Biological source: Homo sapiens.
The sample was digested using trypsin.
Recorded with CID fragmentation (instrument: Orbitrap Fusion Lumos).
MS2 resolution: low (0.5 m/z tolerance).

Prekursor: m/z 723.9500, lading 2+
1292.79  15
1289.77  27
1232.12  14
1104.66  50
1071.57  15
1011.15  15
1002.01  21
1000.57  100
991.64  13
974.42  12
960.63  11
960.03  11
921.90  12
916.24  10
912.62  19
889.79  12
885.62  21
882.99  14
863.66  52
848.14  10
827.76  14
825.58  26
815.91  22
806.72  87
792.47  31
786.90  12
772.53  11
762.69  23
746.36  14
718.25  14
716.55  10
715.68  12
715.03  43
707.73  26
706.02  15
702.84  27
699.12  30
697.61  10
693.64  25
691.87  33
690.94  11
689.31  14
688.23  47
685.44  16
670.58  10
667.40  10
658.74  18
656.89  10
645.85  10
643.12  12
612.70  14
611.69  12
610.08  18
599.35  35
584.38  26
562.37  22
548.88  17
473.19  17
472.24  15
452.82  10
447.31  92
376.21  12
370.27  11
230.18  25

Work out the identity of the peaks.
ion	m/z
b(7)	1000.57
y(2)	447.31
y(6)	863.66
y(8)	1104.66
prec-H2O++	715.03
b(3)	584.38
y(3)	562.37
b(6)	885.62
b(4)	685.44
b(8)	1071.57
y(7)	991.64
y(1)	376.21
b(5)	772.53
b(4)-H2O	667.40

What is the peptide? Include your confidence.
(tmt)-ILQTSIDAK(tmt) - very high

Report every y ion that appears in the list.
y1, y2, y3, y6, y7 and y8.

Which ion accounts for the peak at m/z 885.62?
Ion: b(6). m/z: 885.62. Corresponds to the first 6 residues (ILQTSI), charge 1+.

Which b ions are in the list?
b3, b4, b5, b6, b7 and b8.

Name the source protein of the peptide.
tRNA (32-2'-O)-methyltransferase regulator THADA (THADA, Q6YHU6), residues 567 to 575.